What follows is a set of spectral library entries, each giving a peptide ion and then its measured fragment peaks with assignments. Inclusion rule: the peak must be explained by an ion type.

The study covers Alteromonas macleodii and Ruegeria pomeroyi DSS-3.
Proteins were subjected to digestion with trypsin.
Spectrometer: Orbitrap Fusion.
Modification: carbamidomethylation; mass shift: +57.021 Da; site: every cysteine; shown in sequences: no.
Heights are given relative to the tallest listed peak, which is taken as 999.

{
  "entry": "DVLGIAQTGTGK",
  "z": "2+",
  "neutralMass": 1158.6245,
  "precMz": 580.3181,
  "Mz": [171.112,185.164,187.107,200.103,204.134,213.159,215.102,284.195,305.182,328.186,362.202,385.207,445.243,463.250,573.298,574.284,591.308,644.334,662.345,775.429,814.443,832.450,945.534],
  "relInt": [81,142,999,58,91,126,686,49,87,99,170,231,50,309,59,111,139,65,676,155,53,682,251],
  "assignment": ["int(LG)","int(VL-CO)","a2","int(AQ)","y2","int(VL)","b2","int(LGI)","y3","b3","y4","b4","y5-H2O","y5","y6-H2O","y6-NH3","y6","y7-H2O","y7","y8","y9-H2O","y9","y10"]
}
Certainty: 0.99

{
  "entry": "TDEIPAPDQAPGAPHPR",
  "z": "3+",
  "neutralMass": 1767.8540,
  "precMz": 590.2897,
  "Mz": [169.097,175.119,189.086,213.086,217.081,226.118,235.121,272.171,318.127,328.113,341.146,346.124,358.160,366.203,381.175,412.182,431.215,459.208,506.283,509.231,571.788,580.268,607.301,634.341,655.832,656.333,731.393,802.431,930.484,1045.522,1142.568],
  "relInt": [160,158,165,122,662,47,46,146,59,56,304,814,45,103,68,224,67,69,190,57,323,68,82,95,144,166,999,184,78,51,136],
  "assignment": ["int(PA)","y1","a2","int(PD)","b2","int(APG)","int(PH)","y2","a3","b3-H2O","int(PDQ)","b3","int(DEI)","y7++","int(PAPD)","int(APDQ)","a4","b4","y4","int(PAPDQ)","y11++","int(PAPDQA)","y12++","y6","y13++","y13++ isotope","y7","y8","y9","y10","y11"]
}
Certainty: 0.99

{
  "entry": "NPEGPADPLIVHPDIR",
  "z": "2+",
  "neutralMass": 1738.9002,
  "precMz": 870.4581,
  "Mz": [175.119,184.108,195.076,211.143,212.102,227.101,284.124,288.202,323.135,324.118,341.144,381.138,500.283,530.319,560.356,567.240,637.344,700.380,736.413,1059.630,1174.655,1342.746,1399.769],
  "relInt": [604,46,206,46,241,53,256,963,71,80,382,170,312,174,61,249,362,64,251,999,91,214,293],
  "assignment": ["y1","a2","b2-NH3","int(PL)","b2","int(PE)","int(PEG)","y2","b3-H2O","b3-NH3","b3","b4-NH3","y4","y9++","int(PLIVH)","int(PEGPAD)","y5","y13++","y6","y9","y10","y12","y13"]
}
Certainty: 0.99